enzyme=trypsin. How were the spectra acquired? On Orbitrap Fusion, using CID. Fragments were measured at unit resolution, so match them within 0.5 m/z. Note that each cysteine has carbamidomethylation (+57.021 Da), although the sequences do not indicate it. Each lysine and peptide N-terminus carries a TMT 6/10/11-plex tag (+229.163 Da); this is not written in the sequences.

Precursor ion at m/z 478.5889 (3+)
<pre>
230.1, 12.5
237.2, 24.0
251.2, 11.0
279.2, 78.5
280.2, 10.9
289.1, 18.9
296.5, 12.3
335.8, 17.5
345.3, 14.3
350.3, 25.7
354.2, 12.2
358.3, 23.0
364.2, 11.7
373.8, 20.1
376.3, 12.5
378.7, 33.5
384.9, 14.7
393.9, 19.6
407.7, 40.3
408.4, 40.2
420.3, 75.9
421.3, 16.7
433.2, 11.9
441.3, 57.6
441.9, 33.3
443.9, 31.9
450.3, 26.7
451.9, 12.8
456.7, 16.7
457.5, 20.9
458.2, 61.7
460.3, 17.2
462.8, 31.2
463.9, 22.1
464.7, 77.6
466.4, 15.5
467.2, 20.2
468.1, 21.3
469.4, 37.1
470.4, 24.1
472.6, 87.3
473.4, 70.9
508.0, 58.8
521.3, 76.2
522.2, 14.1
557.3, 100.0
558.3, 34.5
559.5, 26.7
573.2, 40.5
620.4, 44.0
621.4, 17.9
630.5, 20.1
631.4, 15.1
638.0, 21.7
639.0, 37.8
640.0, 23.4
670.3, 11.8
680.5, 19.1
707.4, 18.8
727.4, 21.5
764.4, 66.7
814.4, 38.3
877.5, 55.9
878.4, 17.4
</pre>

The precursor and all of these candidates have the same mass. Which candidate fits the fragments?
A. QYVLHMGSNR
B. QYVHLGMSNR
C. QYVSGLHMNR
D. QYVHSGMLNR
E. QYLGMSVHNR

Answer: C, QYVSGLHMNR.

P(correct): 99%
Matched peaks: 557.3 = y4, 472.6 = parent-H2O^3+, 279.2 = y4^2+, 521.3 = b2, 420.3 = y3, 764.4 = b5, 508.0 = b7^2+, 877.5 = b6, 620.4 = b3, 573.2 = b8^2+, 407.7 = y7^2+, 814.4 = y7, 558.3 = y4 isotope, 358.3 = b1, 727.4 = y6, 457.5 = y8^2+, 630.5 = b9^2+, 373.8 = b5-H2O^2+, 289.1 = y2, 707.4 = b4, 621.4 = b3 isotope, 335.8 = y5^2+, 878.4 = b6 isotope, 421.3 = y3 isotope, 522.2 = b2 isotope, 670.3 = y5, 364.2 = y6^2+